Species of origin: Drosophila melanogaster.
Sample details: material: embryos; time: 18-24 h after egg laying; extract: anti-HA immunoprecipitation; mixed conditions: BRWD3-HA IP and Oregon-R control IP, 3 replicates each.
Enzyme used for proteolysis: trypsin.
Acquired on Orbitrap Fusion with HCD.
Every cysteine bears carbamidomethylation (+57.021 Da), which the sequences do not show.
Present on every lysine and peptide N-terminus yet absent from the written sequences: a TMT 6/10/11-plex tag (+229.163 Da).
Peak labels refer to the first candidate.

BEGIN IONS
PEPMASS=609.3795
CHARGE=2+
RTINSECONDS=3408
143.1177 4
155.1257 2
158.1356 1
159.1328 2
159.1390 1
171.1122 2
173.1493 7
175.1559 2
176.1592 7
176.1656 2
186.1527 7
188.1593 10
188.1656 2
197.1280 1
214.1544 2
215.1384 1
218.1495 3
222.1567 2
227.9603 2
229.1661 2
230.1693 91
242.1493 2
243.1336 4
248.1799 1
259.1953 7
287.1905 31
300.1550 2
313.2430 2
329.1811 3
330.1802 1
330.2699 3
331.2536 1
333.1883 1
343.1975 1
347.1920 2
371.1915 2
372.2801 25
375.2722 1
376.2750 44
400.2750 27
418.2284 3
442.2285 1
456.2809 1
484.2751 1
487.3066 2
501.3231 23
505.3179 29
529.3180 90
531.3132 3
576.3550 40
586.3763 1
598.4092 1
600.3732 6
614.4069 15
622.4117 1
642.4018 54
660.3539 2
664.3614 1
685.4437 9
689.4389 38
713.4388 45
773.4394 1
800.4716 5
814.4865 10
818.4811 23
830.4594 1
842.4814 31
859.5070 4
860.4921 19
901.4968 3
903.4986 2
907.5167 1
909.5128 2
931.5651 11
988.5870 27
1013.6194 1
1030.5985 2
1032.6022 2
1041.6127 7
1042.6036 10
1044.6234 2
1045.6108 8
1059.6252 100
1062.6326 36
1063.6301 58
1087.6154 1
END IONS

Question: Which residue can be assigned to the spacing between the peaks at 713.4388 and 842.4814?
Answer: That is a gap of 129.0426, so it matches glutamate (E) (residue mass 129.0426).

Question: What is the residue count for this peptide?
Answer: 7 residues.

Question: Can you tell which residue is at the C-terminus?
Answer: It is lysine (K).

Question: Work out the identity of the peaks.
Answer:
376.2750: y1
505.3179: y2
576.3550: y3
689.4389: y4
818.4811: y5
931.5651: y6
287.1905: b1
400.2750: b2
529.3180: b3
642.4018: b4
713.4388: b5
842.4814: b6
487.3066: y2-18
800.4716: y5-18
259.1953: a1
372.2801: a2
501.3231: a3
614.4069: a4
685.4437: a5
814.4865: a6
600.3732: parent-18(2+)
215.1384: internal LE-28
243.1336: internal LE
230.1693: intact tag

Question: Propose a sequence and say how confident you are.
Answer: GLELAEK 99%

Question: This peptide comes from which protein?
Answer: Alpha-actinin, sarcomeric (Actn, P18091), residues 402 to 408.

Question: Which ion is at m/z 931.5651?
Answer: Assignment for m/z 931.5651: y6, i.e. the last 6 residues (LELAEK), charge 1+.

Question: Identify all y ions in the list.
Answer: y1, y2, y3, y4, y5 and y6.